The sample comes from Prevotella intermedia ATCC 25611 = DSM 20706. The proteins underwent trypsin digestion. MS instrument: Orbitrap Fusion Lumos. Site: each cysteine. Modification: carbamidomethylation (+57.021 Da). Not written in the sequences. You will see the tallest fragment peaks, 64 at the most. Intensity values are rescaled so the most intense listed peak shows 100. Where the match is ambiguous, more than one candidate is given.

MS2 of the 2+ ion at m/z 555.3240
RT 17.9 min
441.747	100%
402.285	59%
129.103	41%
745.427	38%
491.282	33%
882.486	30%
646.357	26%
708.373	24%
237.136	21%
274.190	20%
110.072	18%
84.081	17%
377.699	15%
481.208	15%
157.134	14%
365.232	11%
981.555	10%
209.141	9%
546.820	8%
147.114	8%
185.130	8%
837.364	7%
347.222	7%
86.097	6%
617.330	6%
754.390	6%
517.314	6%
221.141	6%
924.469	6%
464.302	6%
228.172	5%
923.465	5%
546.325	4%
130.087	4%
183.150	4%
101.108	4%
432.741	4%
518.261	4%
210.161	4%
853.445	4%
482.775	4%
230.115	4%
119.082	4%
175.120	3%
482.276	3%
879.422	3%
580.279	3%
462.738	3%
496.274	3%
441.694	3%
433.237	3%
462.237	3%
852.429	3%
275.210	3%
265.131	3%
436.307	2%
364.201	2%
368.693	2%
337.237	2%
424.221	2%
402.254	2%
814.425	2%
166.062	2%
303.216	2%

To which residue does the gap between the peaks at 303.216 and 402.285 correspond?
Gap 99.069: valine (V), residue mass 99.068.

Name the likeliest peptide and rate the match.
KVHVEDVRK - 0.99

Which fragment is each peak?
- 84.081: imm K-NH3
- 101.108: a1
- 110.072: imm H
- 129.103: y1-H2O
- 130.087: y1-NH3
- 147.114: y1
- 209.141: int(VH-CO)
- 210.161: b2-H2O
- 228.172: b2
- 237.136: int(VH)
- 303.216: y2
- 337.237: a3
- 347.222: b3-H2O
- 365.232: b3
- 402.285: y3
- 432.741: y7-H2O++
- 433.237: y7-NH3++
- 436.307: a4
- 441.747: y7++
- 464.302: b4
- 481.208: int(HVED)
- 482.276: b8++
- 482.775: b8++ isotope
- 491.282: y8++
- 517.314: y4
- 546.325: precursor-H2O++
- 546.820: precursor-NH3++
- 646.357: y5
- 708.373: b6
- 745.427: y6
- 882.486: y7
- 981.555: y8

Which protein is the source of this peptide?
Multifunctional fusion protein (secD, A0A2G8I9Q0), residues 720 to 728; it is shared, with other genes numbering 1.

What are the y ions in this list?
y1, y2, y3, y4, y5, y6, y7 and y8.

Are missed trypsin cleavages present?
2 altogether: after K1 and R8.